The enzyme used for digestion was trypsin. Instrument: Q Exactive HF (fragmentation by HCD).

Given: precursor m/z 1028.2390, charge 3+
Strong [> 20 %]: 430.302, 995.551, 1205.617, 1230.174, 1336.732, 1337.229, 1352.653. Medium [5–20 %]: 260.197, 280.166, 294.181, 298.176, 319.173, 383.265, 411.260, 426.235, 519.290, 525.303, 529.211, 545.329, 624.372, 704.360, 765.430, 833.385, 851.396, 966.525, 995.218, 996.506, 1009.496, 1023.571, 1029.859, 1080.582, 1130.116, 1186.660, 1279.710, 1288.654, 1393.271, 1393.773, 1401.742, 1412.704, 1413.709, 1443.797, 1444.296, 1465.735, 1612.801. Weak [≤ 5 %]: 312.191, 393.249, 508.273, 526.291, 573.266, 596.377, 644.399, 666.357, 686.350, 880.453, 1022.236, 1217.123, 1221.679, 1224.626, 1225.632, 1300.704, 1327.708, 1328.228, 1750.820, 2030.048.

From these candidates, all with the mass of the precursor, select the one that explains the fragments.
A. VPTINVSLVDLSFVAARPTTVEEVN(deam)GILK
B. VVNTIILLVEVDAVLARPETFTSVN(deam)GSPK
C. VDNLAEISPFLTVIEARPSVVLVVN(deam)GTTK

Select A (VPTINVSLVDLSFVAARPTTVEEVN(deam)GILK).

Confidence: secure, 99%
Ions assigned:
| m/z | ion |
|---|---|
| 260.20 | y2 |
| 430.30 | y4 |
| 545.33 | y5 |
| 644.40 | y6 |
| 1300.70 | y12 |
| 966.53 | y18(2+) |
| 1080.58 | y20(2+) |
| 1130.12 | y21(2+) |
| 1186.66 | y22(2+) |
| 1230.17 | y23(2+) |
| 1279.71 | y24(2+) |
| 1336.73 | y25(2+) |
| 1393.27 | y26(2+) |
| 1443.80 | y27(2+) |
| 995.22 | y28(3+) |
| 298.18 | b3 |
| 411.26 | b4 |
| 525.30 | b5 |
| 624.37 | b6 |
| 1328.23 | y25-NH3(2+) |
| 280.17 | b3-H2O |
| 393.25 | b4-H2O |
| 508.27 | b5-NH3 |
| 1221.68 | b12-NH3 |
| 383.27 | a4 |
| 596.38 | a6 |
| 1022.24 | p-H2O(3+) |
| 294.18 | internal PTI-H2O |
| 312.19 | internal PTI |
| 426.24 | internal PTIN |
| 995.55 | y28(3+)+i |
| 1337.23 | y25(2+)+i |
| 1393.77 | y26(2+)+i |
| 1444.30 | y27(2+)+i |